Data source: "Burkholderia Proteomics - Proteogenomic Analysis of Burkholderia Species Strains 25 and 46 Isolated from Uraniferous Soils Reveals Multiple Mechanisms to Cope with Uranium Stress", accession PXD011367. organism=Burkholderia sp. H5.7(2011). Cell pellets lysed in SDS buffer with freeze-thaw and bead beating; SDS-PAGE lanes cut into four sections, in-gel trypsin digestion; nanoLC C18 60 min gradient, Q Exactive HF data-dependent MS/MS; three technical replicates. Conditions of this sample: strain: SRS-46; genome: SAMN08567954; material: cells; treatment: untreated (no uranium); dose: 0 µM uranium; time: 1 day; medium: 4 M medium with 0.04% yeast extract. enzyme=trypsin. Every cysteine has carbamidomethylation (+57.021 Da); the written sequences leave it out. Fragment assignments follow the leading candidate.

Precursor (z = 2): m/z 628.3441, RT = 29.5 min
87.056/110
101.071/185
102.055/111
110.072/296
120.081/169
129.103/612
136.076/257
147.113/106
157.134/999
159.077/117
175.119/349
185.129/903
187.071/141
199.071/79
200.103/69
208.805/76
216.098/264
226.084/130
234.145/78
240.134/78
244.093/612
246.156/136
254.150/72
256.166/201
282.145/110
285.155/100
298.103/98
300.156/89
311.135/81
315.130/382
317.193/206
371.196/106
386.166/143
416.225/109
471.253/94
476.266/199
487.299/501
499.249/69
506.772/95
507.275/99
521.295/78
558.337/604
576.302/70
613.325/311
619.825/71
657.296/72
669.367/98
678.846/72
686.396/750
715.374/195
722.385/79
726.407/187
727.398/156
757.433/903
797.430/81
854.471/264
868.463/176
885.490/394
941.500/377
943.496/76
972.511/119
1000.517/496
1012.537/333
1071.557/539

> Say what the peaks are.
y1 = 175.12 | y2 = 246.16 | y3 = 317.19 | y5 = 487.30 | y6 = 558.34 | y7 = 686.40 | y8 = 757.43 | y9 = 885.49 | y10 = 1000.52 | y11 = 1071.56 | b2 = 185.13 | b3 = 256.17 | b4 = 371.20 | b5 = 499.25 | y7-NH3 = 669.37 | y9-NH3 = 868.46 | a2 = 157.13 | parent-NH3++ = 619.83 | int(AD-CO) = 159.08 | int(AD) = 187.07 | int(QA) = 200.10 | int(DQ-CO) = 216.10 | int(DQ) = 244.09 | int(LAD) = 300.16 | int(ADQ) = 315.13 | int(ADQA) = 386.17 | imm(Q) = 101.07

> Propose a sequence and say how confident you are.
ALADQAQAGLAAR
Conf.: secure, 99%

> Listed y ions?
y1, y2, y3, y5, y6, y7, y8, y9, y10 and y11.

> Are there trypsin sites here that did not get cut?
The peptide contains none.